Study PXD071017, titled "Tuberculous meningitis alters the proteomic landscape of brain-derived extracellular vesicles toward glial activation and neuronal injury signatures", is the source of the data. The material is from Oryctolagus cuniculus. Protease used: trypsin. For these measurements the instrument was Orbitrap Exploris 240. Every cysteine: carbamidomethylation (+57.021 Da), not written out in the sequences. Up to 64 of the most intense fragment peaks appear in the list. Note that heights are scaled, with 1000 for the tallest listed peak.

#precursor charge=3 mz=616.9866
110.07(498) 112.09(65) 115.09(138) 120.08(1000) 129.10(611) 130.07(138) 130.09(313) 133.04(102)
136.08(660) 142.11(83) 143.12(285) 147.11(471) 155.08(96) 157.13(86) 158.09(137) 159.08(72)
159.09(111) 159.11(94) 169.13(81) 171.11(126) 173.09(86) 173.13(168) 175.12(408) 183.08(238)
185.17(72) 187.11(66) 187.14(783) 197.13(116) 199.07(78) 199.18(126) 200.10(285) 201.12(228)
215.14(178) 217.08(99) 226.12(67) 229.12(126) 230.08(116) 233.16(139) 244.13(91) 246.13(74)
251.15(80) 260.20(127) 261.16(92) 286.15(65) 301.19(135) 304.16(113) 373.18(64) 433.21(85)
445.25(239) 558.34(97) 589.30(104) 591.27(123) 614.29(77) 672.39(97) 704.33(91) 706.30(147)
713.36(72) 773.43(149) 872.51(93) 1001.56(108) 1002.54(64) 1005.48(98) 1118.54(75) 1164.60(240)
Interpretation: AQESVGIYEVTHQFLK
How sure: 99%
Not ruled out: none
Elemental formula: C84H129N21O26
Precursor mass error: -2.0 ppm
Bonds covered: 8 of 15
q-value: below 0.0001
Protein: CXXC motif containing zinc binding protein (CZIB, G1T461)
Species: Oryctolagus cuniculus
Measured neutral mass: 1847.938 Da
Residues the ladder does not order: A1-Q2, E3-I7, H12-F14
Ion assignments:
110.07  imm. H
120.08  imm. F
129.10  y1-H2O
130.09  y1-NH3
136.08  imm. Y
147.11  y1
183.08  b2-NH3
200.10  b2
226.12  int SVG-H2O
244.13  int SVG
260.20  y2
672.39  y5
773.43  y6
872.51  y7
1001.56  y8
1164.60  y9